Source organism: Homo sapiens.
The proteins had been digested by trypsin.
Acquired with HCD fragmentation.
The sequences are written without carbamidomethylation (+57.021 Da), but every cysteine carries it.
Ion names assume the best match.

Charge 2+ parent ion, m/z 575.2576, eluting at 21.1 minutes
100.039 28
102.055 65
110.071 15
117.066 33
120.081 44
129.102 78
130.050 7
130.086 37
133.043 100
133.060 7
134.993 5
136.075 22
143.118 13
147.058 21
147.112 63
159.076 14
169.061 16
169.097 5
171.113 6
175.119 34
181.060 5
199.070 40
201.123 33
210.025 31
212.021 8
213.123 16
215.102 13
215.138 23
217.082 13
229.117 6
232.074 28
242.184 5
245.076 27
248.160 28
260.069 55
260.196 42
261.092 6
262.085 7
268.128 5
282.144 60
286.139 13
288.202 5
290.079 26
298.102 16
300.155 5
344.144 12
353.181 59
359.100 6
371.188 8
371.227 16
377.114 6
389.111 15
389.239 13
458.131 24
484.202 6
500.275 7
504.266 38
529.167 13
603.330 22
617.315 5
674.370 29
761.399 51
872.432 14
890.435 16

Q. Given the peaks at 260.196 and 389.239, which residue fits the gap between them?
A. The peaks are 129.043 apart, matching glutamate (E) with residue mass 129.043.

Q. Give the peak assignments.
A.
mz,ion
100.039,b1
102.055,imm. E
129.102,y1-H2O
130.086,y1-NH3
133.043,imm. C(cam)
147.112,y1
232.074,a2
242.184,y2-H2O
260.069,b2
260.196,y2
286.139,internal AVD
344.144,internal VDE
359.100,internal CES-H2O
371.227,y3-H2O
377.114,internal CES
389.111,b3
389.239,y3
458.131,b4-H2O
504.266,y4
529.167,b5-H2O
603.330,y5
674.370,y6
761.399,y7
872.432,y8-H2O
890.435,y8

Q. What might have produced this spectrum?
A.
  [+42.0106]-GCESAVDELK, confident, 99%

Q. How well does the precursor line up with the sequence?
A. The calculated value is m/z 575.2583, and the resulting error is -1.1 ppm.

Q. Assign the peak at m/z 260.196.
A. Ion: y2. m/z: 260.196. Corresponds to the last 2 residues (LK), charge 1+.

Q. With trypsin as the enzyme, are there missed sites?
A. No.

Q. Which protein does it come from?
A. Shootin-1 (SHTN1, A0MZ66), residues 441 to 450.